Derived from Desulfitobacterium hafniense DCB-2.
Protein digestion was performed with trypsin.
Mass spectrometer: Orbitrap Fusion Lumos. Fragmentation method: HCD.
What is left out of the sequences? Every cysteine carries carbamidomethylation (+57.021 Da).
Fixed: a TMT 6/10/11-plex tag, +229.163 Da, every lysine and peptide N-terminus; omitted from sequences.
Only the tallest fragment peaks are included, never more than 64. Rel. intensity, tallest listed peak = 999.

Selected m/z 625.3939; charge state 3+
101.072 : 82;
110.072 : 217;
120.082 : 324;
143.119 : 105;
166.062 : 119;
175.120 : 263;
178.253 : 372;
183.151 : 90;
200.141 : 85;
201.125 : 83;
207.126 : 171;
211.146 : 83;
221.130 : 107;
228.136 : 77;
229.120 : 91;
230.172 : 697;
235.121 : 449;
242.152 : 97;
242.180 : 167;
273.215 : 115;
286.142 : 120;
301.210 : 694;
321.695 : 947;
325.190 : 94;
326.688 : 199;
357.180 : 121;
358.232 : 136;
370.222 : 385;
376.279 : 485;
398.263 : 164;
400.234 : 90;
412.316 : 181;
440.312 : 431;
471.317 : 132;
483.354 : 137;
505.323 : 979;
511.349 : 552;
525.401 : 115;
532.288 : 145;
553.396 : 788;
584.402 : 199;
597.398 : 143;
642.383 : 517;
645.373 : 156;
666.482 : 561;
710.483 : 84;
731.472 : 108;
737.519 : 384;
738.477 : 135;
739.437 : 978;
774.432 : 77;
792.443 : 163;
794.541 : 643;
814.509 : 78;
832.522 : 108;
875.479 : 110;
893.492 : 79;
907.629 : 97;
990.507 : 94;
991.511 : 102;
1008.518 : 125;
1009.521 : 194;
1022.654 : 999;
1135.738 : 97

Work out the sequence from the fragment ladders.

The precursor ion (m/z 625.3939, charge 3+) has a neutral mass of 1873.160 Da.

y series, read from the C-terminus, beginning at water plus a proton (19.018):
y1 376.279: +357.261 = K(+229.16)
y2 505.323: +129.044 = E
y3 642.383: +137.060 = H
y4 739.437: +97.054 = P
Interval from the last y ion to the full peptide (MH+): 1134.73 = a gap of unknown composition

b ladder, read from the N-terminal end, beginning with a proton (1.007):
b2 440.312: +439.305 = a gap consistent with L/I + P, after taking off the terminal +229.16
b3 553.396: +113.084 = L/I
b4 666.482: +113.086 = L/I
b5 737.519: +71.037 = A
b6 794.541: +57.022 = G
b7 907.629: +113.088 = L/I
b8 1022.654: +115.025 = D
b9 1135.738: +113.084 = L/I

That gives [gap 439.305]LLAGLDLPHEK; these steps do not settle the rest. Any L could be I.

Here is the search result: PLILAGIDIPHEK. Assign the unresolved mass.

439.305 Da is [TMT6plex]-PL, whose residues add up to 439.300.
The whole peptide comes to 1873.144 Da, against 1873.160 measured.

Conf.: 99%
Marked peaks: 376.279 y1, 505.323 y2, 642.383 y3, 321.695 y3²⁺, 739.437 y4, 370.222 y4²⁺, 440.312 b2, 553.396 b3, 666.482 b4, 737.519 b5, 794.541 b6, 907.629 b7, 1022.654 b8, 1135.738 b9, 412.316 a2, 525.401 a3, 183.151 int(IP-CO), 201.125 int(ID-CO), 207.126 int(PH-CO), 211.146 int(IP), 229.120 int(ID), 235.121 int(PH), 242.152 int(LAG), 286.142 int(GID), 357.180 int(AGID), 110.072 immonium H, 230.172 whole tag